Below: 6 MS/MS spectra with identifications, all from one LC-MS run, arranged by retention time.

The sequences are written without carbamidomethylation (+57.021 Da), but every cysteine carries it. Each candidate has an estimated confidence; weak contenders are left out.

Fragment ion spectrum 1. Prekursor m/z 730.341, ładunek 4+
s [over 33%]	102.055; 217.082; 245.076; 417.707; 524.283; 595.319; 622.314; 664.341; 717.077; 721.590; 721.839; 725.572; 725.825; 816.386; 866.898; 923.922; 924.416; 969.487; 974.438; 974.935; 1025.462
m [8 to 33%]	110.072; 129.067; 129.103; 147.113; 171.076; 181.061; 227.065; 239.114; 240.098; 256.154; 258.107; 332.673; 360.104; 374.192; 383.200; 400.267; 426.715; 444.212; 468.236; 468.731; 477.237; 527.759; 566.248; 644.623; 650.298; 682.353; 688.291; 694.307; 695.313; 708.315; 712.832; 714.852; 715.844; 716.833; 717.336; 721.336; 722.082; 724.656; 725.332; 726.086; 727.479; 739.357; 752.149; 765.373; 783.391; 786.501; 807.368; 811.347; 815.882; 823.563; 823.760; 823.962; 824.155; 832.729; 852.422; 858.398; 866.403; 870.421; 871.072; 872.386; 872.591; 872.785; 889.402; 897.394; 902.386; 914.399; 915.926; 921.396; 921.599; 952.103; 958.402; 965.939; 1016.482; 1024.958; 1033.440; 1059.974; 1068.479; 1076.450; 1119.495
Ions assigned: 102.055: immonium E, 110.072: immonium H, 129.103: y1-H2O, 147.113: y1, 239.114: b2, 332.673: b7-H2O++, 383.200: b8-H2O++, 426.715: b9-H2O++, 477.237: b10-H2O++, 524.283: b5, 527.759: b11-H2O++, 595.319: b6, 622.314: y10++, 664.341: b7-H2O, 682.353: b7, 714.852: y12++, 726.086: p-NH3++++, 783.391: b8, 807.368: y14-NH3++, 815.882: y14++, 816.386: y14++ isotope, 852.422: b9-H2O, 866.403: y15++, 866.898: y15++ isotope, 870.421: b9, 923.922: y16++, 924.416: y16++ isotope, 965.939: y17-NH3++, 969.487: y8, 974.438: y17++, 974.935: y17++ isotope, 1024.958: y18++, 1025.462: y18++ isotope, 1059.974: y19-NH3++, 1068.479: y19++
Top hit: HTTIAASTSTTDTSDANHHPTTEHEKK
Estimated probability: 0.99
Other candidates: none
Modified residues: none
Molecular formula: C119H188N38O48
Monoisotopic mass: 2917.3438 Da

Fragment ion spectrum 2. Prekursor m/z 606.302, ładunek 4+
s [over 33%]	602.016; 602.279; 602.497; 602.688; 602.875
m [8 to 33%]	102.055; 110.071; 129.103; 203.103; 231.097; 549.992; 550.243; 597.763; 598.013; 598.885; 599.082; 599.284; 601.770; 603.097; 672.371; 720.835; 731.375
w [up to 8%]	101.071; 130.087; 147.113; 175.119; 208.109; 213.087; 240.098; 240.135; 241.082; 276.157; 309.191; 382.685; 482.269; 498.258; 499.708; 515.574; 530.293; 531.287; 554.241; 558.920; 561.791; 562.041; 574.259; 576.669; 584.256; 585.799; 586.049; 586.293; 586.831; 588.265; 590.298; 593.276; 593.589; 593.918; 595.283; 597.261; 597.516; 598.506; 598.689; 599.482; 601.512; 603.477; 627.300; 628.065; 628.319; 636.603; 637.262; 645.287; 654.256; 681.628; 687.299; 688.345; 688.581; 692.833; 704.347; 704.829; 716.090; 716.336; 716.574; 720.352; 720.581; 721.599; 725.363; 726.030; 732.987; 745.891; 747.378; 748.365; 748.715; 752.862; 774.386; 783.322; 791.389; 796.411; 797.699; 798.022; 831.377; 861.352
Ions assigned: 101.071: immonium Q, 102.055: immonium E, 129.103: y1-H2O, 130.087: y1-NH3, 147.113: y1, 203.103: a2, 213.087: b2-H2O, 231.097: b2, 276.157: y2, 530.293: y10++, 586.831: y11++, 672.371: y13++, 688.345: y19+++, 731.375: y20+++, 745.891: y14++, 774.386: y21+++, 796.411: y15++, 831.377: b7
Top hit: TEEKTNQTM[Oxidation]GNIGEKAQAAKEK
Estimated probability: 0.90
Other candidates: none
Modified residues: oxidation on M9
Molecular formula: C98H168N30O39S
Monoisotopic mass: 2421.1806 Da

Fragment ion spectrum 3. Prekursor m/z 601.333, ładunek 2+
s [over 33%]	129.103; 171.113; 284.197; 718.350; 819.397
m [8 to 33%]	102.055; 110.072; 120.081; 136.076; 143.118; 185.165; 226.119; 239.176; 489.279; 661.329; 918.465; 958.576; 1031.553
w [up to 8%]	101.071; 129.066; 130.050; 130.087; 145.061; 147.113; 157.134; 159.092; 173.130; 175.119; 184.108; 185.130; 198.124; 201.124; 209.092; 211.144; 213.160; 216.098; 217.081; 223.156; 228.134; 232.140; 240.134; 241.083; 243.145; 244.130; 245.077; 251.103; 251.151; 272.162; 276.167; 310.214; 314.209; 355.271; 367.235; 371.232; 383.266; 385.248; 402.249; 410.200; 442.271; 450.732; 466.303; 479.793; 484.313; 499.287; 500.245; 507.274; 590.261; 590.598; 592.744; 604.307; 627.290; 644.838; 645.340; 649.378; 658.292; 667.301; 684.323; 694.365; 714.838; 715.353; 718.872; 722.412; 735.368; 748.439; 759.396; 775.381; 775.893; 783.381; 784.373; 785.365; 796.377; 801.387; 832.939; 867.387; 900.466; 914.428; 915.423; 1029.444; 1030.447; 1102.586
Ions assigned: 143.118: a2, 145.061: int SG, 157.134: int AL-CO, 171.113: b2, 173.130: int VT-CO, 175.119: y1, 185.130: int AL, 185.165: int LV-CO, 201.124: int VT, 213.160: int LV, 216.098: int TGG, 228.134: int GIG, 232.140: y2, 284.197: b3, 314.209: int LVT, 355.271: a4, 371.232: int LVTG, 383.266: b4, 385.248: int ALVT, 402.249: y4, 410.200: y9++, 450.732: y10-H2O++, 466.303: b5-H2O, 484.313: b5, 489.279: y5, 507.274: y11-H2O++, 604.307: y6, 661.329: y7, 718.350: y8, 801.387: y9-H2O, 819.397: y9, 918.465: y10, 1031.553: y11, 1102.586: y12
Top hit: VALVTGGDSGIGR
Estimated probability: 0.99
Other candidates: none
Modified residues: none
Molecular formula: C50H88N16O18
Monoisotopic mass: 1200.6463 Da

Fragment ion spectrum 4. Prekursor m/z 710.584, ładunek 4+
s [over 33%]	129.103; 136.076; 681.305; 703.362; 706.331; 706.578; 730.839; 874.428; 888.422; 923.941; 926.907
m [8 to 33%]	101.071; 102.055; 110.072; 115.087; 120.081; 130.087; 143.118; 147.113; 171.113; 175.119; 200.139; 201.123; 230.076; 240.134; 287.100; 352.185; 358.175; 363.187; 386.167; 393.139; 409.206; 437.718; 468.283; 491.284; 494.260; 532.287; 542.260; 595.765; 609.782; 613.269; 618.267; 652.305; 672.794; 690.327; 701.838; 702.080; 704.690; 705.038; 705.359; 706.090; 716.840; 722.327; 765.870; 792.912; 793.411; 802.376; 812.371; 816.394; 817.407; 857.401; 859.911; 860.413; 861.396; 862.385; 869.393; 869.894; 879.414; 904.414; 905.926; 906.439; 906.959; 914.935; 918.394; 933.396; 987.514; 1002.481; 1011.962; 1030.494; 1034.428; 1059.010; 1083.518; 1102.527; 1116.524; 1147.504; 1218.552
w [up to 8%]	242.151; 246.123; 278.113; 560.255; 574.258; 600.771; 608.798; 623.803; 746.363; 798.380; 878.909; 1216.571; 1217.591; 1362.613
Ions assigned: 102.055: immonium E, 129.103: y1-H2O, 130.087: y1-NH3, 136.076: immonium Y, 143.118: int LG-CO, 147.113: y1, 171.113: int LG, 230.076: int ND, 240.134: b2-H2O, 278.113: int YN, 352.185: y6++, 363.187: y3, 393.139: int YND, 409.206: y7++, 437.718: y8++, 491.284: y4, 494.260: y9++, 542.260: b8++, 608.798: y11++, 672.794: b10-NH3++, 681.305: b10++, 690.327: y12++, 703.362: y6, 706.331: p-NH3++++, 706.578: p-NH3++++ isotope, 722.327: b11-NH3++, 730.839: b11++, 812.371: b12++, 817.407: y7, 857.401: y8-NH3, 861.396: y21+++, 869.393: b13++, 869.894: y15-H2O++, 874.428: y8, 878.909: y15++, 904.414: y22+++, 918.394: b14-NH3++, 926.907: b14++, 987.514: y9, 1011.962: b16++, 1083.518: b8, 1362.613: y12-NH3
Top hit: KEYDRIYDYDVYNDLGNPDKSEK
Estimated probability: 0.99
Other candidates: none
Modified residues: none
Molecular formula: C125H183N31O45
Monoisotopic mass: 2838.2984 Da

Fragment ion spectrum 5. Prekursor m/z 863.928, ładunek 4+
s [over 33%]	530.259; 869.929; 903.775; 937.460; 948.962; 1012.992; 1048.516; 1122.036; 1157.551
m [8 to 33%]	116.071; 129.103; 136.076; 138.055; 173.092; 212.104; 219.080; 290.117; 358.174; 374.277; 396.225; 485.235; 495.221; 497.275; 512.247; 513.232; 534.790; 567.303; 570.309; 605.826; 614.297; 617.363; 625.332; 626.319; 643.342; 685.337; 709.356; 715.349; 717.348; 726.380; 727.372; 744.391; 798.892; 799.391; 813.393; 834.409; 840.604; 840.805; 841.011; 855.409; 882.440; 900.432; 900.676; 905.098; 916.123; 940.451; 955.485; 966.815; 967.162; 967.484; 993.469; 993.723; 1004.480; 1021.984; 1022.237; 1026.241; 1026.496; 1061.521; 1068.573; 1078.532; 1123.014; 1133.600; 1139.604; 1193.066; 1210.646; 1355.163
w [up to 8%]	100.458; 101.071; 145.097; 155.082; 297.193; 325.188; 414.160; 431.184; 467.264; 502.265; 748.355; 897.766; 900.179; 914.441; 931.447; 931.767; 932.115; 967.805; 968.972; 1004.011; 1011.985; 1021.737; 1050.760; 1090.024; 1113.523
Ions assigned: 101.071: immonium Q, 129.103: y1-H2O, 136.076: immonium Y, 145.097: a2, 155.082: b2-H2O, 173.092: b2, 212.104: b3-H2O, 219.080: int AM[Oxidation], 290.117: int AAM[Oxidation], 325.188: int PGGL, 358.174: int GSNV, 374.277: y3, 396.225: int PGGLA, 414.160: b5-NH3, 431.184: b5, 467.264: int PGGLAA, 502.265: a6, 512.247: b6-H2O, 513.232: b6-NH3, 530.259: b6, 567.303: y9++, 617.363: y5, 625.332: b7-H2O, 626.319: b7-NH3, 643.342: b7, 726.380: b8-H2O, 727.372: b8-NH3, 744.391: b8, 748.355: y20+++, 798.892: y13++, 799.391: y13++ isotope, 834.409: y14++, 869.929: y15++, 903.775: y26+++, 937.460: y27+++, 940.451: y17-NH3++, 948.962: y17++, 955.485: b11, 1004.480: y18-NH3++, 1012.992: y18++, 1048.516: y19++, 1068.573: b12, 1090.024: y20-CH4SO++, 1113.523: y20-NH3++, 1122.036: y20++, 1133.600: y9, 1139.604: b13, 1157.551: y21++, 1193.066: y22++, 1210.646: b14, 1355.163: y26++
Top hit: ATGSNVITPGGLAAM[Oxidation]AQSAAAYNADCKLDQDKVK
Estimated probability: 0.99
Other candidates: none
Modified residues: oxidation on M15
Molecular formula: C144H238N42O52S2
Monoisotopic mass: 3451.6712 Da

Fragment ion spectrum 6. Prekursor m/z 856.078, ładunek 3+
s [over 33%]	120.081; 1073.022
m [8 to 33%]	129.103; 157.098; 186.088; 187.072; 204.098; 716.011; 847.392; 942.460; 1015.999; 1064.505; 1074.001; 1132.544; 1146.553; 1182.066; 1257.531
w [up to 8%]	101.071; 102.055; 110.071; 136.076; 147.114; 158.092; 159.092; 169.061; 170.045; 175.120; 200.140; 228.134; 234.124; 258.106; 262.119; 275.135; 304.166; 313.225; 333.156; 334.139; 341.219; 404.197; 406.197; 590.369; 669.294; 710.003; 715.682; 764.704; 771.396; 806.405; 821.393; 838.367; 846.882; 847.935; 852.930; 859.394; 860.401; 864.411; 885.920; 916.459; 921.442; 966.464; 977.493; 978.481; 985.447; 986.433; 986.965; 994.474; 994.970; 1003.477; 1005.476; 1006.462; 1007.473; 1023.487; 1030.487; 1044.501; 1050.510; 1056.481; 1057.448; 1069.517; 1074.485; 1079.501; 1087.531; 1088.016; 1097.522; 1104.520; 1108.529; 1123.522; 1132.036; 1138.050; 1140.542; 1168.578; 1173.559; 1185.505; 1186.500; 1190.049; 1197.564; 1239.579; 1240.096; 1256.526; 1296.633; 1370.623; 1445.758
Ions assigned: 110.071: immonium H, 120.081: immonium F, 129.103: a2, 157.098: b2, 186.088: y2-H2O, 187.072: y2-NH3, 204.098: y2, 234.124: int FN-CO, 258.106: y3-NH3, 262.119: int FN, 275.135: y3, 304.166: b3, 333.156: int NFA, 404.197: y4-H2O, 885.920: b17++, 916.459: b9, 942.460: b18++, 994.474: y18++, 994.970: y18++ isotope, 1003.477: b10, 1007.473: b19-NH3++, 1015.999: b19++, 1064.505: b20-NH3++, 1073.022: b20++, 1079.501: y20-H2O++, 1123.522: y21-NH3++, 1132.036: y21++, 1132.544: y21++ isotope, 1138.050: b21-NH3++, 1140.542: b11, 1146.553: b21++, 1173.559: b22-NH3++, 1182.066: b22++, 1197.564: b12, 1296.633: b13
Top hit: VGFSTSSLHSHGVKCADLFNFANA
Estimated probability: 0.99
Other candidates: none
Modified residues: only the fixed ones
Molecular formula: C113H168N32O35S
Monoisotopic mass: 2565.2071 Da

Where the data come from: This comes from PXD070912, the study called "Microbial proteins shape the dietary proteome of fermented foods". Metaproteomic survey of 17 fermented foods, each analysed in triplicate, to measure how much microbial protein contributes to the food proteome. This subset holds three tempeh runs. enzyme=trypsin. Measured on Orbitrap Exploris 480 (HCD).